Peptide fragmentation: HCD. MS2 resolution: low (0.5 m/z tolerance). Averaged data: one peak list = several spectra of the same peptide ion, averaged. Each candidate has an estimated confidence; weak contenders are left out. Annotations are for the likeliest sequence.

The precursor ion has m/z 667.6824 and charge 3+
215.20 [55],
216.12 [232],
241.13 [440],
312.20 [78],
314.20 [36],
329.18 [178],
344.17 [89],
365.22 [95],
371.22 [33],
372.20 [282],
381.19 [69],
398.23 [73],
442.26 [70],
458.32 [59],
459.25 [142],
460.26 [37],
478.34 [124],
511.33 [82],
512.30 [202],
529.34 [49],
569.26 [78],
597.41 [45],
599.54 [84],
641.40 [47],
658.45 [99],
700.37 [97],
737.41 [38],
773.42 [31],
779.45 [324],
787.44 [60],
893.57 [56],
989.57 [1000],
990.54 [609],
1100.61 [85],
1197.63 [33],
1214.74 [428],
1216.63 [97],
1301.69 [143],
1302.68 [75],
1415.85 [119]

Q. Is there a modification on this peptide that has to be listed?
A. Yes, this peptide carries acetylation on the N-terminus.

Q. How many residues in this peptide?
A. It contains 17 residues.

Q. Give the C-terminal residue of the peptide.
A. K (lysine).

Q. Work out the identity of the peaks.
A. b2-H2O = 241.13; a3 = 344.17; y3 = 365.22; b3 = 372.20; b4 = 459.25; y4 = 478.34; b5-H2O = 569.26; b6 = 700.37; y6 = 779.45; b7 = 787.44; y8 = 989.57; y8 isotope = 990.54; y9-NH3 = 1100.61; y10-NH3 = 1197.63; y10 = 1214.74; y11 = 1301.69; y11 isotope = 1302.68

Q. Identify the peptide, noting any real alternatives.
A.
* [Acetyl]-SELSQLSPQPLWDIFAK (0.99)